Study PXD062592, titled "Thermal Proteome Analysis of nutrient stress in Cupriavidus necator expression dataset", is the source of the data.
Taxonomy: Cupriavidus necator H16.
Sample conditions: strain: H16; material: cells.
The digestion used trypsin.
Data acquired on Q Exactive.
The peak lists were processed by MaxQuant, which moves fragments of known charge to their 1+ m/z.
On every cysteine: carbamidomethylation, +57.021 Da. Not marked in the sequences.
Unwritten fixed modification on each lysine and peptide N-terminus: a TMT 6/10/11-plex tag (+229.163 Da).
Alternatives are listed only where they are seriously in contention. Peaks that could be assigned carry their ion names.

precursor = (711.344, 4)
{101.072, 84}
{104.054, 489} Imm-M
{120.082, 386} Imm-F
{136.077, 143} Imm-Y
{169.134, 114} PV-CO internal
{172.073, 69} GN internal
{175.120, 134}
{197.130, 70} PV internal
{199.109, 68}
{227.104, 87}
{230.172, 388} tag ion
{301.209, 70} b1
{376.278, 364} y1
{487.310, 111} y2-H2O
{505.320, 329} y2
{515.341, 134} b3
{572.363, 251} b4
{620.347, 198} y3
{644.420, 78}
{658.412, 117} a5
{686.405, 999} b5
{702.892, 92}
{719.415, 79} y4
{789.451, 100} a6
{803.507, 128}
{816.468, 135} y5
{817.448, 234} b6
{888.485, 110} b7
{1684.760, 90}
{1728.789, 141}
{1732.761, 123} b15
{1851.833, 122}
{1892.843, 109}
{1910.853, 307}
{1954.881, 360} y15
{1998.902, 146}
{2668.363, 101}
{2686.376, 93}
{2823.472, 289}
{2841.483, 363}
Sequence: ATIGNMAPEYGATMGFFPVDEK plus a calcium ion in place of two protons (+37.947 Da), site not determined (90%)
Organism: Cupriavidus necator | Precursor neutral mass: 2841.347 Da